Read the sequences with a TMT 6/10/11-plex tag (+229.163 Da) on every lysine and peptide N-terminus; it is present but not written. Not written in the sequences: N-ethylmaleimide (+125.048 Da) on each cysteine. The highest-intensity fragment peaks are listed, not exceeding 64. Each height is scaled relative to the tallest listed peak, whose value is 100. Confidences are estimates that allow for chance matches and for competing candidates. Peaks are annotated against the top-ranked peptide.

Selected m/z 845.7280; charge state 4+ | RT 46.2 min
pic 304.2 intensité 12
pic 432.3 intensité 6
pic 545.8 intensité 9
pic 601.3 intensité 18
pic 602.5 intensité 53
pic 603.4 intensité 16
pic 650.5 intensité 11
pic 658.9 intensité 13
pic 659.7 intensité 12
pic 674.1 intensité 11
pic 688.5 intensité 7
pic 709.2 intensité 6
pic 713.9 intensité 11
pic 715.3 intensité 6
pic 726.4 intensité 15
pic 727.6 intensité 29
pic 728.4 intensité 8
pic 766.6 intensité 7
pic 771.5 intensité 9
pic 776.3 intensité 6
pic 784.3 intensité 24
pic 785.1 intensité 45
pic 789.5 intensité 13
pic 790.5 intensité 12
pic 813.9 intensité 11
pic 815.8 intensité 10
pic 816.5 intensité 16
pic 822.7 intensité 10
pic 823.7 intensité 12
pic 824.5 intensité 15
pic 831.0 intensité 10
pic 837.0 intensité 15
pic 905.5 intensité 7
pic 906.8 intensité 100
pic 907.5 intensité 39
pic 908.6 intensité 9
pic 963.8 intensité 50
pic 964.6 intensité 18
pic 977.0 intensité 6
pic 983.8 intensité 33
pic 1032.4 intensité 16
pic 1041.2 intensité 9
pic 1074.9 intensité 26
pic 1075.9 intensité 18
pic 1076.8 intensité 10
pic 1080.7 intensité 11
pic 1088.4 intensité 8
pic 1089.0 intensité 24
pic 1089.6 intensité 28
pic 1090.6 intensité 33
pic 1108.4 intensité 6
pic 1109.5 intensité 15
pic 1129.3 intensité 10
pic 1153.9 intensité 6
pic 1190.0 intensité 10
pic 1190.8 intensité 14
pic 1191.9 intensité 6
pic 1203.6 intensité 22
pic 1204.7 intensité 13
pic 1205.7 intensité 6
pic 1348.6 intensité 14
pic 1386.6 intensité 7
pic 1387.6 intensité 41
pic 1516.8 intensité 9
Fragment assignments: [(906.8, "y15++"), (602.5, "b6++"), (963.8, "y16++"), (785.1, "b9++"), (1090.6, "b15++"), (983.8, "y22+++"), (727.6, "b8++ or b15+++"), (1089.0, "y18++"), (1203.6, "b6"), (726.4, "y18+++"), (1204.7, "b6 M+1"), (658.9, "b7++"), (789.5, "y5 or b3"), (650.5, "y10++"), (822.7, "y13++"), (1041.2, "b14++"), (771.5, "b3-H2O or y5-H2O"), (715.3, "y11++"), (977.0, "b13++"), (432.3, "b2")]
Likeliest peptide: SDKWIDIHN(deam)PATNEVVGRVPQSTK (confidence 45%); else SDKWIDIHNPATN(deam)EVVGRVPQSTK (confidence 35%); else SDKWIDIHNPATNEVVGRVPQSTK picked at isotope +1 (confidence 10%)
Organism: Mus musculus
Observed mass: 3378.883 Da

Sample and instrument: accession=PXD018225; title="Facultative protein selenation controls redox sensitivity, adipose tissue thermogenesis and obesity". Species: Mus musculus. Digestion: trypsin. The measurements used LTQ Orbitrap Velos as the mass spectrometer and CID for fragmentation. Fragment tolerance: 0.5 m/z.